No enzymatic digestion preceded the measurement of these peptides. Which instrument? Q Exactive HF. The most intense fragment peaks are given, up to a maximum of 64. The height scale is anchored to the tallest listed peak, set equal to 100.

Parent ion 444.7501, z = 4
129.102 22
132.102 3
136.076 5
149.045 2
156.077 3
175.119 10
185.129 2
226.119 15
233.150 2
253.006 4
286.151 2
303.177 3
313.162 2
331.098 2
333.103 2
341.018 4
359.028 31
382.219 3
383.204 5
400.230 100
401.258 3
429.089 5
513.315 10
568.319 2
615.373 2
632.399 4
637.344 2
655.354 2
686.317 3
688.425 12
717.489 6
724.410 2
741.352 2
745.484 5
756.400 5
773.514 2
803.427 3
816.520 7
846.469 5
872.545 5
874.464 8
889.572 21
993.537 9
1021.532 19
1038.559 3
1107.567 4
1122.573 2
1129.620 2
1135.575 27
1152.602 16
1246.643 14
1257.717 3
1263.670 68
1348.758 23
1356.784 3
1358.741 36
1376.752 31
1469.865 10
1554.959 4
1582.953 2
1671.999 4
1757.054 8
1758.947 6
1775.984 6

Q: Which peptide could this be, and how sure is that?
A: RQFRSQAFNKLPQR
Reliability: 0.99

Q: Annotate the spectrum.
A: y1 (175.12), internal-PQ (226.12), y2-NH3 (286.15), y2 (303.18), y3-H2O (382.22), y3-NH3 (383.20), y3 (400.23), y4 (513.32), b6 (803.43), a7 (846.47), b7 (874.46), a8 (993.54), b8 (1021.53), b9 (1135.58), b10-NH3 (1246.64), b10 (1263.67), a11 (1348.76), b11-H2O (1358.74), b11 (1376.75), p (1775.98)

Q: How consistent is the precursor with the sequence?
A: By calculation the m/z is 444.7499, which means an error of +0.5 ppm.

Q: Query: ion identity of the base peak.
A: Identity of m/z 400.230: y3 - the last 3 residues (PQR), charge 1+.

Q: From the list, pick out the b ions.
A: b6, b7, b8, b9, b10 and b11.

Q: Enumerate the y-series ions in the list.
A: y1, y2, y3 and y4.